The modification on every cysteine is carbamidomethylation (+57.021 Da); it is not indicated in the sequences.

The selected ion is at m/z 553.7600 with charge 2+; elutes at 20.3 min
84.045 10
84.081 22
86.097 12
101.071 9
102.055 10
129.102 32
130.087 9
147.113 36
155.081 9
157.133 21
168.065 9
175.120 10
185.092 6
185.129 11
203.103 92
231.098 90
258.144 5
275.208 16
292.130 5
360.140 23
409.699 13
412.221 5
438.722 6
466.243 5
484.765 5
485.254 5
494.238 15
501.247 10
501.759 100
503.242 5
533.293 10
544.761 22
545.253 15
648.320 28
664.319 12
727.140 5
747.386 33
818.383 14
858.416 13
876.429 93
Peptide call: TEEVDEEKK
Estimated probability: 90%
Monoisotopic mass: 1105.5139 Da | Share of listed intensity explained: 69% | Backbone bonds with an ion: 7 of 8 | Protein: Tyrosine-protein kinase BAZ1B (BAZ1B, Q9UIG0) | Order not shown by the fragments: none
Fragment ions: 84.045 (imm(E-H2O)), 84.081 (imm(K-NH3)), 102.055 (imm(E)), 129.102 (y1-H2O), 130.087 (y1-NH3), 147.113 (y1), 203.103 (a2), 231.098 (b2), 258.144 (y4-H2O(2+)), 275.208 (y2), 360.140 (b3), 438.722 (y7(2+)), 494.238 (y8-H2O(2+)), 503.242 (y8(2+)), 533.293 (y4), 544.761 (precursor-H2O(2+)), 545.253 (precursor-NH3(2+)), 648.320 (y5), 747.386 (y6), 858.416 (y7-H2O), 876.429 (y7)

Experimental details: Organism of origin: Homo sapiens. The sample: material: glioblastoma cell line cells. Dissociation method: HCD.